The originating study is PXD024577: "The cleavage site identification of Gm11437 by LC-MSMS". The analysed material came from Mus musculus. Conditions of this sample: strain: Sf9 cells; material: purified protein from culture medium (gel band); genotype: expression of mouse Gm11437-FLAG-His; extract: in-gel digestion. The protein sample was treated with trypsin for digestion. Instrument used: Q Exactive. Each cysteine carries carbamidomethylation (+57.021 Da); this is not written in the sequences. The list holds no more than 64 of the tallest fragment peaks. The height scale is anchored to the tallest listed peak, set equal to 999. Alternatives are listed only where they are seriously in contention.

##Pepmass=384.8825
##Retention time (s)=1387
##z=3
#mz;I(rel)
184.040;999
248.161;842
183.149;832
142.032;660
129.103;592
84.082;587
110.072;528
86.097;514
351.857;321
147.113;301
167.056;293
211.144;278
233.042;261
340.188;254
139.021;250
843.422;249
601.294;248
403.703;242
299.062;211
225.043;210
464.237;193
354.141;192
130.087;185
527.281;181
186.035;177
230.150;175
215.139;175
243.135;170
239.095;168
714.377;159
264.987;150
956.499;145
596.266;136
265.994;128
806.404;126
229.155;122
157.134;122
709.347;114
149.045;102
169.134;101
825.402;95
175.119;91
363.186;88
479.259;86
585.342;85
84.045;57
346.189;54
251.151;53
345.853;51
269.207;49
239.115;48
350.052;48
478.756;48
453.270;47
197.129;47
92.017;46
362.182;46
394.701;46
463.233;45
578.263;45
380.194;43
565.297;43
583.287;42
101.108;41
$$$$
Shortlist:
  VPLEIHTDTK (0.99)
Modified residues: none; Chemical formula: C51H85N13O17; Monoisotopic mass: 1151.6186 Da; Intensity explained: 48%; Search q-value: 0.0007; Observed mass: 1151.626 Da; Residues the ladder does not order: none
Fragment annotation: y1 147.113, y2 248.161, y3 363.186, y4 464.237, y5 601.294, y6 714.377, y7 843.422, y8 956.499, y8++ 478.756, y9++ 527.281, y9+++ 351.857, b2 197.129, y1-H2O 129.103, y1-NH3 130.087, y2-H2O 230.150, y5-H2O 583.287, y7-H2O 825.402, a2 169.134, internal PLE 340.188, internal HTD 354.141, internal EIH-H2O 362.182, internal EIH 380.194, internal PLEI 453.270, imm(E-H2O) 84.045, imm(K-NH3) 84.082, imm(L/I) 86.097, imm(K) 101.108, imm(H) 110.072